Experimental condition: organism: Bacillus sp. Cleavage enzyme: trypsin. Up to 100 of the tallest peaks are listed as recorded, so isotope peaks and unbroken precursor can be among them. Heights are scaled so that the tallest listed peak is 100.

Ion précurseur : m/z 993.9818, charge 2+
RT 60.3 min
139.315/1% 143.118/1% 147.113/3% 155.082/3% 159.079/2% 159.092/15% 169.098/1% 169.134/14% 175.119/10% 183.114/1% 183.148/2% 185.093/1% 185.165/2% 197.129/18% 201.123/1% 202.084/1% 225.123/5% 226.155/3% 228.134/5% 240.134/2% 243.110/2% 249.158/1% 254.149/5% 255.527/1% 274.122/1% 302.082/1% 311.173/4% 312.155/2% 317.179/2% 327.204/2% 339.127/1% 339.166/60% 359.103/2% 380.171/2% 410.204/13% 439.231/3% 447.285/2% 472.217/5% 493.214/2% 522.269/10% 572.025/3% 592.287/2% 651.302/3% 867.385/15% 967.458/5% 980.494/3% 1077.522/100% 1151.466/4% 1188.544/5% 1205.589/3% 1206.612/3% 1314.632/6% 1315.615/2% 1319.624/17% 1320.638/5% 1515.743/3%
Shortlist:
1. IDWGPVNQPISEEAFER, 99%
Calculated mass: 1985.9483 Da; Precursor mass error: +0.4 ppm; Share of listed intensity explained: 61%; Backbone bonds with an ion: 7 of 16
Assignments:
  175.119 y1+ +R
  522.269 y4+ +AFE
  867.385 y7+ +SEE
  1077.522 y9+ +PI
  1205.589 y10+ +Q
  1319.624 y11+ +N
  1515.743 y13+ +PV
  472.217 b4+
  1188.544 y10-NH3+
  201.123 a2+
  155.082 internal GP
  169.134 internal PV-CO
  197.129 internal PV
  243.110 internal NQ
  254.149 internal GPV
  311.173 internal PVN
  439.231 internal PVNQ
  159.092 imm. W
  1320.638 y11+ iso1